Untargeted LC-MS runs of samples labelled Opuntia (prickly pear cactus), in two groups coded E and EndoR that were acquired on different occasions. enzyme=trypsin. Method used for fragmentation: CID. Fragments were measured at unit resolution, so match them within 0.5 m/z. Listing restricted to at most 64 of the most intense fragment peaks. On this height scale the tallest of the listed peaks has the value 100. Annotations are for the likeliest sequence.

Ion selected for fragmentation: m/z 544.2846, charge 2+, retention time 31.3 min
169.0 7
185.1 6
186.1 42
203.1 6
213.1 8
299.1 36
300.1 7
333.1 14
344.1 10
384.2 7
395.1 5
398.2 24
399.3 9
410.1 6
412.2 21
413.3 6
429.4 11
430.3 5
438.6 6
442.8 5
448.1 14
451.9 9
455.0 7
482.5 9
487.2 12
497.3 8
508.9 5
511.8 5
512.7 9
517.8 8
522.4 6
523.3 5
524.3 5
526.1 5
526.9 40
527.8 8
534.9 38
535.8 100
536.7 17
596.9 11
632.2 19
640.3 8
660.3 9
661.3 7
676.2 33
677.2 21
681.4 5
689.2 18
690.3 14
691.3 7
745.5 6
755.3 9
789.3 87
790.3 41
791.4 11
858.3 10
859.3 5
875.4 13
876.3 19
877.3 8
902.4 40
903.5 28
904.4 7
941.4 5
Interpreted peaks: 333.1 [y3]; 448.1 [y4]; 676.2 [y6]; 789.3 [y7]; 902.4 [y8]; 451.9 [y8²⁺]; 186.1 [b2]; 299.1 [b3]; 412.2 [b4]; 640.3 [b6]; 755.3 [b7]; 941.4 [b9]; 169.0 [b2-NH3]; 384.2 [a4]; 534.9 [p-H2O²⁺]; 413.3 [b4 M+1]; 790.3 [y7 M+1]; 903.5 [y8 M+1]
Sequence: GQILEVDGEK 0.99
PTMs: none; Elemental formula: C46H78N12O18; Calculated mass: 1086.5557 Da; Bond coverage: 6 of 9; Precursor neutral mass: 1086.555 Da; Residues the ladder does not order: G1-Q2, E5-V6, G8-E9